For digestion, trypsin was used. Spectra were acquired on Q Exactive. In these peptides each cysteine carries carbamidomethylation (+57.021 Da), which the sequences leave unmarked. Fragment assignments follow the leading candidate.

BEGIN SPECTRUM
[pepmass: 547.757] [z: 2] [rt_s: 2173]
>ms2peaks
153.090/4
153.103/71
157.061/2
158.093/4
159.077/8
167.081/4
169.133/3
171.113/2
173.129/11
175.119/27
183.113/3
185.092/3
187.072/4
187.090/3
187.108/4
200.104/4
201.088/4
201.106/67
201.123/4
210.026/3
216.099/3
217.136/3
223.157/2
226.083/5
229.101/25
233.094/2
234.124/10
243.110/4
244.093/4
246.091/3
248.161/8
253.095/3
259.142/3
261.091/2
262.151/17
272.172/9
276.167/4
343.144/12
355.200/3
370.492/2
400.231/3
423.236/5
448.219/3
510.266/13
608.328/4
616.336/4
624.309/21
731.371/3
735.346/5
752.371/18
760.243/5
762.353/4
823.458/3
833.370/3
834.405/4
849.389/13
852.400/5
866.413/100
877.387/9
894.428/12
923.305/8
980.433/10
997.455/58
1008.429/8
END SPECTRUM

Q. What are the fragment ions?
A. y1-NH3 158.09; y1 175.12; a2 201.11; b2 229.10; int(NQ) 243.11; int(MN) 246.09; y2-NH3 259.14; y2 276.17; b3 343.14; y3 423.24; y4 510.27; y5 624.31; y6-NH3 735.35; y6 752.37; y7-NH3 849.39; y7 866.41; y8-NH3 980.43; y8 997.46

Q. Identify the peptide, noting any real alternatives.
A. {"PMNQNSFTR": 0.99}

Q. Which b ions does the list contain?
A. b2 and b3.

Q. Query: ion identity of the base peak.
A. m/z 866.413 is identified as y7, representing the last 7 residues (NQNSFTR), charge 1+.